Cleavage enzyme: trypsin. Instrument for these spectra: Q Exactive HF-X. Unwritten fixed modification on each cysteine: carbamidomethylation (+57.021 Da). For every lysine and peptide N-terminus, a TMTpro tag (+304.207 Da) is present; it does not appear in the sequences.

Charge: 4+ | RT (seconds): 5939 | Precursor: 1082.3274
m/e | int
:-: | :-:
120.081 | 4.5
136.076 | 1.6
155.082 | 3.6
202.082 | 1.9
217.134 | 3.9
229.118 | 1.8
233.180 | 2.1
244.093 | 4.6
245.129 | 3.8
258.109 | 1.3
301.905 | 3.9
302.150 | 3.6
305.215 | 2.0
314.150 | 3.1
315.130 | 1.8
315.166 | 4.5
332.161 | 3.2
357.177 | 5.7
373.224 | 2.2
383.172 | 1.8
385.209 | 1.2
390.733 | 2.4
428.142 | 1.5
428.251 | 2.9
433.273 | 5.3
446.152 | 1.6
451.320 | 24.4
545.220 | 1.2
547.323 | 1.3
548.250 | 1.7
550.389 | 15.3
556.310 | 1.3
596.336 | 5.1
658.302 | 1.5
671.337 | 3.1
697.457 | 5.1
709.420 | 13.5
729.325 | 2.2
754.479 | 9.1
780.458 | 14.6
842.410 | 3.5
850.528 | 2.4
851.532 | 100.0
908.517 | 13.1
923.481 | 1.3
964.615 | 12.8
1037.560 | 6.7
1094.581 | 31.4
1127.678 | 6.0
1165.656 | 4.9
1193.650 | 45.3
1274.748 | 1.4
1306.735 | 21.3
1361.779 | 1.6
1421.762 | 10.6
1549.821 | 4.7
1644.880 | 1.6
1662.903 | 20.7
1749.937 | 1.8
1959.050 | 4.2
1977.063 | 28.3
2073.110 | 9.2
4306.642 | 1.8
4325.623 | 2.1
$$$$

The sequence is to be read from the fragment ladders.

The precursor ion (m/z 1082.3274, charge 4+) has a neutral mass of 4325.280 Da.

y series, reading in from the C-terminus, initial value water plus a proton (19.018):
y1 451.320: +432.302 = K(+304.21)
y2 550.389: +99.069 = V
y3 697.457: +147.068 = F
y4 754.479: +57.022 = G
y5 851.532: +97.053 = P
y6 964.615: +113.083 = L/I
y7 1127.678: +163.063 = Y
y8 1274.748: +147.070 = F
y9 1361.779: +87.031 = S
Beyond the last y ion, up to the whole peptide (MH+): 2964.51 = residues left unassigned

b-ion series, N-terminus onward, starting at 1.007 (a proton):
b1 433.273: +432.266 = Q with the terminal +304.21
b2 596.336: +163.063 = Y
b3 709.420: +113.084 = L/I
b4 780.458: +71.038 = A
b5 908.517: +128.059 = Q
b6 1037.560: +129.043 = E
b7 1094.581: +57.021 = G
b8 1193.650: +99.069 = V
b9 1306.735: +113.085 = L/I
b10 1421.762: +115.027 = D
b11 1549.821: +128.059 = Q
b12 1662.903: +113.082 = L/I
b13 1749.937: +87.034 = S
b15 1977.063: +227.126 = possibly A + R, or L/I + N, or Q + V (order not shown)

b 1977.063 plus y 1361.779 differs from the neutral mass plus two protons by 988.45 = residues left unassigned

Putting the steps together: QYLAQEGVLDQLS(227.126 Da)(988.45 Da)SFYLPGFVK. This is not a full sequence. Mass does not tell L from I, so L stands for either.

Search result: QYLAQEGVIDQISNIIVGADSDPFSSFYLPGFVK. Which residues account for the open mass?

227.126 Da is NI, whose residues add up to 227.127.
988.45 Da is IVGADSDPFS, whose residues add up to 988.450.
Whole peptide: calculated 4325.276 Da, measured 4325.280.

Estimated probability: 0.99
Ions assigned: 451.320 y1, 550.389 y2, 697.457 y3, 754.479 y4, 851.532 y5, 964.615 y6, 1127.678 y7, 1274.748 y8, 1361.779 y9, 433.273 b1, 596.336 b2, 709.420 b3, 780.458 b4, 908.517 b5, 1037.560 b6, 1094.581 b7, 1193.650 b8, 1306.735 b9, 1421.762 b10, 1549.821 b11, 1662.903 b12, 1749.937 b13, 1977.063 b15, 1644.880 b12-H2O, 1959.050 b15-H2O, 2073.110 b16-NH3, 1165.656 a8, 155.082 int. PG, 202.082 int. SN, 217.134 int. PF-CO, 229.118 int. ID, 244.093 int. DQ, 245.129 int. PF, 258.109 int. QE, 302.150 int. PGF, 314.150 int. PFS-H2O, 315.130 int. QEG, 315.166 int. ISN, 332.161 int. PFS, 357.177 int. IDQ, 385.209 int. GVID, 428.251 int. ISNI, 729.325 int. PFSSFY, 120.081 imm F, 136.076 imm Y, 305.215 cleaved tag